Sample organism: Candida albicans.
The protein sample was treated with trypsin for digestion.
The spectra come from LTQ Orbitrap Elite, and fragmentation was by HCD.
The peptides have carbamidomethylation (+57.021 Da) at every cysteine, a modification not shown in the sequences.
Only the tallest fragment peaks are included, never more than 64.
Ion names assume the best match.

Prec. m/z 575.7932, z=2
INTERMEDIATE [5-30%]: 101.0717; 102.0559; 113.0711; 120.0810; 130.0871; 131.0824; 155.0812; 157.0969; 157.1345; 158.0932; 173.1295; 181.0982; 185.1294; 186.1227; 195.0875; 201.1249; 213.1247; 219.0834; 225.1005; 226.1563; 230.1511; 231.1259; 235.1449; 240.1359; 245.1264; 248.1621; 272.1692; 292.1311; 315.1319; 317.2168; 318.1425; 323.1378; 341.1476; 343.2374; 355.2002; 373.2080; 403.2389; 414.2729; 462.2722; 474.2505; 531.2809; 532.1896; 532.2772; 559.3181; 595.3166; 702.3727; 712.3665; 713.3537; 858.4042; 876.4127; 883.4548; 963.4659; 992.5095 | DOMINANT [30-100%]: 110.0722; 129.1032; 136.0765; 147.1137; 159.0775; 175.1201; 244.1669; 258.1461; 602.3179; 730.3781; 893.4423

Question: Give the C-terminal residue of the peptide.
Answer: The residue is lysine (K).

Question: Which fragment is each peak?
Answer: y1 +K at 147.11, y2 +P at 244.17, y3 +E at 373.21, y5 +GT at 531.28, y6 +A at 602.32, y7 +Q at 730.38, y8 +Y at 893.44, y9 +V at 992.51, b2 +TG at 159.08, b3 +V at 258.15, y1-H2O at 129.10, y1-NH3 at 130.09, y2-H2O at 226.16, y3-H2O at 355.20, y7-H2O at 712.37, y7-NH3 at 713.35, y8-NH3 at 876.41, b3-H2O at 240.14, a2 at 131.08, a3 at 230.15, internal GV at 157.10, internal YQ at 292.13, imm. Q at 101.07, imm. E at 102.06, imm. Y at 136.08

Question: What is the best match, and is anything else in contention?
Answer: TGVYQAGTEPK [0.99]

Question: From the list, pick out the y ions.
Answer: y1, y2, y3, y5, y6, y7, y8 and y9.

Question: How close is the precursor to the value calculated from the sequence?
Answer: Since the calculated m/z is 575.7906, the error works out to +4.6 ppm.

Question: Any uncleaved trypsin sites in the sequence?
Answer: Zero missed sites.